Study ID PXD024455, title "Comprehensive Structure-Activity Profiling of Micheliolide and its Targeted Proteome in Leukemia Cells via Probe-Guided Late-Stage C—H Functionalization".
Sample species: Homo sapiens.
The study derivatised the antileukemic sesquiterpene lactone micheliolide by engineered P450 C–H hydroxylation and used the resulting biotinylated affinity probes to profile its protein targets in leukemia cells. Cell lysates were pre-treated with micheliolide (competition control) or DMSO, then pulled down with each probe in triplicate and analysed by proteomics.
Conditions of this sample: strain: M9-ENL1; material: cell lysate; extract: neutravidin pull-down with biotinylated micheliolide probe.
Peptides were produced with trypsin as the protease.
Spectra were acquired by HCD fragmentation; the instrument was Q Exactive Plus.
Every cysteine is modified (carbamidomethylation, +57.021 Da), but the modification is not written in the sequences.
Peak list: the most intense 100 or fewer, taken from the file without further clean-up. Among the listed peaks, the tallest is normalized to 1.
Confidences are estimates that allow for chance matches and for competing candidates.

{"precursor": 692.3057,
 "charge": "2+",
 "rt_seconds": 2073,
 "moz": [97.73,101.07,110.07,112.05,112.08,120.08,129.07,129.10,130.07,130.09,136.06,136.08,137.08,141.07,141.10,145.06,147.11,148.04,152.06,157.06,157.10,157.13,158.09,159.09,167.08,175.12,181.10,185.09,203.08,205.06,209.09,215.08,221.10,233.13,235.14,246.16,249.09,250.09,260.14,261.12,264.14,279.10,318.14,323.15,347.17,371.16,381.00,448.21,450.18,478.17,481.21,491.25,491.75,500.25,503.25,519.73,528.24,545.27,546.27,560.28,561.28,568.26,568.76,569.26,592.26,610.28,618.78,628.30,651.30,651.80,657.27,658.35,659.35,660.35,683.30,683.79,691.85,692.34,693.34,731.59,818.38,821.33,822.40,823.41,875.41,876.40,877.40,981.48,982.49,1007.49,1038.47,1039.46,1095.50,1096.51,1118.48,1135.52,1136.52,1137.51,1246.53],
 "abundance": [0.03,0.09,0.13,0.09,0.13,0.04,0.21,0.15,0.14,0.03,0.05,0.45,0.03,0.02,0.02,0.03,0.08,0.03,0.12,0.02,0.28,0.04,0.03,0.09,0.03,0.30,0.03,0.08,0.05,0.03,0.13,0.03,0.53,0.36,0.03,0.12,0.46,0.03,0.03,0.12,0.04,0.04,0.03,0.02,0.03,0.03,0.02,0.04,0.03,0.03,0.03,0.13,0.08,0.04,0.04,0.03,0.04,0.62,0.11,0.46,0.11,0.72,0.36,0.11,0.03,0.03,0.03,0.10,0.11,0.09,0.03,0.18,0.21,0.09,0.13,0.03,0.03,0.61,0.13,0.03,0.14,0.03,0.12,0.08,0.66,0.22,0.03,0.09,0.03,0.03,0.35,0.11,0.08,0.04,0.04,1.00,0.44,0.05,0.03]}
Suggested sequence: M[Oxidation]TPYGCLPTGDR - near certain, 99%
Modifications: oxidation on M1 | Elemental formula: C57H90N16O20S2 | Error: +0.7 ppm | Backbone bonds with an ion: 10 of 11
Assigned peaks: 175.12 y1, 347.17 y3, 448.21 y4, 545.27 y5, 658.35 y6, 818.38 y7, 875.41 y8, 1038.47 y9, 519.73 y9^2, 1135.52 y10, 568.26 y10^2, 618.78 y11^2, 249.09 b2, 158.09 y1-17, 528.24 y5-17, 1118.48 y10-17, 610.28 y11-17^2, 185.09 b2-64, 821.33 b7-18, 221.10 a2, 318.14 a3, 683.30 p-18^2, 233.13 internal PY-28, 261.12 internal PY, 371.16 internal PTGD, 136.08 immonium Y, 137.08 immonium Y 13C, 250.09 b2 13C, 546.27 y5 13C, 568.76 y10^2 13C, 569.26 y10^2 13C2, 683.79 p-18^2 13C, 876.40 y8 13C, 1136.52 y10 13C